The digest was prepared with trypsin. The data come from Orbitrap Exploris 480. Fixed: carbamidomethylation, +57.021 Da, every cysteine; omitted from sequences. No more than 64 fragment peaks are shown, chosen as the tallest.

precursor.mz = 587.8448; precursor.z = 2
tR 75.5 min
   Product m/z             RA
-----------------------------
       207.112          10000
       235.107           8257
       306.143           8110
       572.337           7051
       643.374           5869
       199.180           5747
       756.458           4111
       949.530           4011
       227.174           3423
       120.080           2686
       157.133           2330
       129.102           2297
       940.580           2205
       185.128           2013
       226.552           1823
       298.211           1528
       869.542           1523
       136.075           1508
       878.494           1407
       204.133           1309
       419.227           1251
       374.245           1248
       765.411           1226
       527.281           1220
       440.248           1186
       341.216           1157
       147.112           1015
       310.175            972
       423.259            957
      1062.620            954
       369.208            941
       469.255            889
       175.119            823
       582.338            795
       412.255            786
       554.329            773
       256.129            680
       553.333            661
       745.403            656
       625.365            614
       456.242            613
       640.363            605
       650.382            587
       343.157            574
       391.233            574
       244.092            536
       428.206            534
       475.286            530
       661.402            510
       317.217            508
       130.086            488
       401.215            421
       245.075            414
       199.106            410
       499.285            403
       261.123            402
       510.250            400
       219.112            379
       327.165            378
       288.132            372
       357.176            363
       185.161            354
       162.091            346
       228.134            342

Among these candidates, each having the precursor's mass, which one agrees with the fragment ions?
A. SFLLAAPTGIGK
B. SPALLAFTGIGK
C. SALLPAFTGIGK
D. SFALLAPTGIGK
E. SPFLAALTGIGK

Best fit: D
Totals of matched b and y ions: 9 for A, 8 for B, 6 for C, 12 for D and 5 for E.

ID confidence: very strong, 99%
Peak identities: y1 +K 147.112, y2 +G 204.133, y3 +I 317.217, y5 +TG 475.286, y6 +P 572.337, y7 +A 643.374, y8 +L 756.458, y9 +L 869.542, y10 +A 940.580, b2 +SF 235.107, b3 +A 306.143, b4 +L 419.227, y1-H2O 129.102, y1-NH3 130.086, y6-H2O 554.329, y7-H2O 625.365, b3-H2O 288.132, b4-H2O 401.215, a2 207.112, a4 391.233, AL-CO internal 157.133, AL internal 185.128, PT internal 199.106, LL-CO internal 199.180, FA internal 219.112, LL internal 227.174, GIG internal 228.134, PTG internal 256.129, ALL internal 298.211, APTG internal 327.165, F immonium 120.080